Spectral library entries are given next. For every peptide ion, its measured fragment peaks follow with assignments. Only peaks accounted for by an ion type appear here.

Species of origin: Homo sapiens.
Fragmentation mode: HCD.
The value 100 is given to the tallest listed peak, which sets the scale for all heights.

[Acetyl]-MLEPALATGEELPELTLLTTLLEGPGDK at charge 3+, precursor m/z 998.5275
169.10,22 [int. PA]
215.14,12 [int. LT]
227.10,13 [int. EP]
243.13,72 [int. LE]
282.18,30 [int. PAL]
287.14,100 [b2+]
316.11,5 [int. GEE]
340.19,17 [int. LEP]
353.22,33 [int. PALA]
416.22,15 [y4+]
441.23,7 [int. PELT]
454.27,14 [int. PALAT]
473.24,93 [y5+]
513.24,11 [b4+]
584.27,40 [b5+]
602.28,49 [y6+]
667.40,5 [int. PELTLL]
697.36,25 [b6+]
715.36,64 [y7+]
768.39,6 [b7+]
828.45,25 [y8+]
929.49,37 [y9+]
1030.54,80 [y10+]
1143.62,45 [y11+]
1256.72,14 [y12+]
1289.70,20 [y25++]
1357.75,25 [y13+]
1696.95,59 [y16+]
How sure: 0.99

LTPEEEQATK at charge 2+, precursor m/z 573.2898
129.10,2 [y1-H2O+]
147.11,2 [y1+]
187.15,17 [a2+]
199.11,8 [int. TP]
215.14,13 [b2+]
227.10,9 [int. PE]
248.16,2 [y2+]
356.15,1 [int. PEE]
447.25,3 [y4+]
457.22,5 [y8-H2O++]
466.22,100 [y8++]
516.75,2 [y9++]
564.29,2 [p-H2O++]
576.30,2 [y5+]
613.25,2 [int. PEEEQ]
684.29,2 [int. PEEEQA]
687.33,2 [y6-H2O+]
705.34,16 [y6+]
816.38,2 [y7-H2O+]
834.39,15 [y7+]
931.44,32 [y8+]
How sure: 0.99

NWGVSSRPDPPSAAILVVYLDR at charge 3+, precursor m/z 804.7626
175.12,47 [y1+]
185.13,15 [int. AI]
201.12,24 [int. LD-CO]
213.16,16 [int. LV]
229.12,31 [int. LD]
273.13,87 [a2+]
284.10,18 [b2-NH3+]
301.13,59 [b2+]
358.15,31 [b3+]
566.29,34 [y4+]
665.36,53 [y5+]
707.41,16 [y13++]
711.84,30 [b14++]
764.43,67 [y6+]
768.38,14 [b15++]
787.38,16 [b7+]
877.52,79 [y7+]
978.51,23 [y18++]
990.60,28 [y8+]
999.46,41 [b9+]
1028.06,15 [y19++]
1056.58,82 [y20++]
1413.81,100 [y13+]
1422.67,9 [b14+]
How sure: 0.99

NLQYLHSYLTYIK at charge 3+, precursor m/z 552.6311
129.10,24 [y1-H2O+]
130.09,21 [y1-NH3+]
136.08,66 [immonium Y]
147.11,36 [y1+]
200.14,100 [a2+]
211.11,11 [b2-NH3+]
225.10,5 [int. HS]
228.13,17 [b2+]
242.15,11 [int. LQ]
251.15,7 [int. LH]
260.20,18 [y2+]
292.13,6 [int. QY]
405.21,5 [int. LQY]
423.26,5 [y3+]
503.77,6 [y8-H2O++]
512.77,17 [y8++]
513.27,20 [y8++ iso1]
524.31,11 [y4+]
569.32,4 [y9++]
637.39,4 [y5+]
705.87,12 [y11-H2O++]
706.37,38 [y11-NH3++]
800.45,11 [y6+]
887.49,22 [y7+]
1024.54,14 [y8+]
1137.63,6 [y9+]
How sure: 0.99